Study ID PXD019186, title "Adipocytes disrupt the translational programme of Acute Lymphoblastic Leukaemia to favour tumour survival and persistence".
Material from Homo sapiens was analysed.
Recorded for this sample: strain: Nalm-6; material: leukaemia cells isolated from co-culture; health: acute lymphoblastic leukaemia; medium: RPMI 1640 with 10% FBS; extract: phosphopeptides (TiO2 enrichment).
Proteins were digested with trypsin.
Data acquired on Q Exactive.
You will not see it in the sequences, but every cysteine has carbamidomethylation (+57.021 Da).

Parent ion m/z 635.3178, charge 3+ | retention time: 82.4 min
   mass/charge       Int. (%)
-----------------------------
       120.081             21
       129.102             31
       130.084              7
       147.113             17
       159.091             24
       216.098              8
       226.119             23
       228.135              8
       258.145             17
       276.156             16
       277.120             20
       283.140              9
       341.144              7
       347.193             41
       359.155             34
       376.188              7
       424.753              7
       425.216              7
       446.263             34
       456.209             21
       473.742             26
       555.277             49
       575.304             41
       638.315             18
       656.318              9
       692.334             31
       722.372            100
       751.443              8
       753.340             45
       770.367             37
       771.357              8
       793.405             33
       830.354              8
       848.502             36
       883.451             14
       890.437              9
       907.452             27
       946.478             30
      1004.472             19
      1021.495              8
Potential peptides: {"KDDPVTNLNNAFEVAEK": "almost certain, 99%"}
Formula: C82H130N22O30
Matched intensity: 78%
Bonds covered: 14 of 16
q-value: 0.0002
Protein match: Alpha-actinin-4 (ACTN4, O43707)
Residues: 217-233
Protein's organism: Homo sapiens
Residues the ladder does not order: K1-D3
Peak assignments: {"120.081": "imm(F)", "129.102": "y1-H2O", "130.084": "y1-NH3", "147.113": "y1", "216.098": "internal-TN", "226.119": "b2-H2O", "228.135": "internal-NL", "258.145": "y2-H2O", "276.156": "y2", "277.120": "internal-FE", "341.144": "b3-H2O", "347.193": "y3", "359.155": "b3", "376.188": "internal-FEV", "446.263": "y4", "456.209": "b4", "555.277": "b5", "575.304": "y5", "638.315": "b6-H2O", "656.318": "b6", "722.372": "y6", "753.340": "b7-NH3", "770.367": "b7", "793.405": "y7", "883.451": "b8", "907.452": "y8", "1004.472": "y9-NH3", "1021.495": "y9"}